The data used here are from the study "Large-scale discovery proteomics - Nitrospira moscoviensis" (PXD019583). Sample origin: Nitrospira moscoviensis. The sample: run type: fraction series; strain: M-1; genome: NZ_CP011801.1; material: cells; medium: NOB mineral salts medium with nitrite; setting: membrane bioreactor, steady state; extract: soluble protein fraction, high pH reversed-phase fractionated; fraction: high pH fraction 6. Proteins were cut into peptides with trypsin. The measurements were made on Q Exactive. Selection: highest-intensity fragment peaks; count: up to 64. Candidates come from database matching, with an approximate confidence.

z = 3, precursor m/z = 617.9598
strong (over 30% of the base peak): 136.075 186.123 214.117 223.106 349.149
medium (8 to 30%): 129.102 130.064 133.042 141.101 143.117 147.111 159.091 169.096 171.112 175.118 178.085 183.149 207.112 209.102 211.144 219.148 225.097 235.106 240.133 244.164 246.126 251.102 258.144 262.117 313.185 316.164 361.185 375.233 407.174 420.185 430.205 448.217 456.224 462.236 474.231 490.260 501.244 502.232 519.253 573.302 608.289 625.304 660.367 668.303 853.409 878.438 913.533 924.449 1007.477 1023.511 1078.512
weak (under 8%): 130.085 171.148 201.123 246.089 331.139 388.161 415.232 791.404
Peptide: SYLWSHAESMGLDISR
Confidence: near certain
PTMs: none
Mass error: -2.5 ppm
Bond coverage: 10 of 15
Organism: Nitrospira moscoviensis
Measured neutral mass: 1850.858 Da
Residues the ladder does not order: S1-Y2, L3-S5, G11-L12, I14-S15
Peak identities: 175.118 = y1; 375.233 = y3; 490.260 = y4; 660.367 = y6; 791.404 = y7; 878.438 = y8; 1007.477 = y9; 1078.512 = y10; 608.289 = y11(2+); 251.102 = b2; 223.106 = a2; 136.075 = imm. Y; 159.091 = imm. W